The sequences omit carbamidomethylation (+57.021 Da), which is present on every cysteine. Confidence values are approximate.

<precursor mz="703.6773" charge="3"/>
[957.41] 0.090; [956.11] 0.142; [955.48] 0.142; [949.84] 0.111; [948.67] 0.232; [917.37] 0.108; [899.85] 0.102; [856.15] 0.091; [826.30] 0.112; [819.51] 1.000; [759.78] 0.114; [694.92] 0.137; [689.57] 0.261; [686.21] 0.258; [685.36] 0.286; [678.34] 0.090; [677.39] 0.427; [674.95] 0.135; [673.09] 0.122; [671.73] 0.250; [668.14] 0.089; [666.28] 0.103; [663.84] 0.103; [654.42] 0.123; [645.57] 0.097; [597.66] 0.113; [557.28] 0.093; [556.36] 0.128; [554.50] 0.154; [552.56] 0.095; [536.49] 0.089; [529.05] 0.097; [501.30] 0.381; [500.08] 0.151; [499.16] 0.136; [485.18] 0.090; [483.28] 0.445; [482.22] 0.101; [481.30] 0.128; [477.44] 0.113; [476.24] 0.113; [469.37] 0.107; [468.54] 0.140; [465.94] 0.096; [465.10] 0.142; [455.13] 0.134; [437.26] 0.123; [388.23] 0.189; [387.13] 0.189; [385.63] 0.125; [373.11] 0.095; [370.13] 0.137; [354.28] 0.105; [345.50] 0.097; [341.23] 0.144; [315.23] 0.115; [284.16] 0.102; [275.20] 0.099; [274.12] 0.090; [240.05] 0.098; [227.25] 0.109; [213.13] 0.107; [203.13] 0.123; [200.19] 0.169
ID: AQGSQPVTSVAEQHPAVCSR - 90%
Modifications: only the fixed ones | Chemical formula: C86H141N29O31S | Monoisotopic mass: 2108.0069 Da | Bonds covered: 5 of 19 | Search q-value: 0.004 | Source protein: Histone-lysine N-methyltransferase 2D (Kmt2d, Q6PDK2) | Location: 352-371 | Protein's organism: Mus musculus | Observed mass: 2108.010 Da
Peak identities:
* 200.19 = b2
* 689.57 = y6
* 759.78 = b15^2
* 819.51 = y15^2
* 826.30 = y7
* 955.48 = b10 or y18^2

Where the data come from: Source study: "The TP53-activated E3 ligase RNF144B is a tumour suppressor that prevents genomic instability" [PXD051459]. The biological material was derived from Mus musculus. The sample: material: oncogene-expressing (E1A, HRas G12V) mouse embryonic fibroblasts; genotype: control shRNA (Renilla); medium: DMEM with 10% FBS. Digestion enzyme: trypsin. MS instrument: Orbitrap Eclipse | fragmentation: HCD. Expect fragment mass errors of up to 0.5 m/z.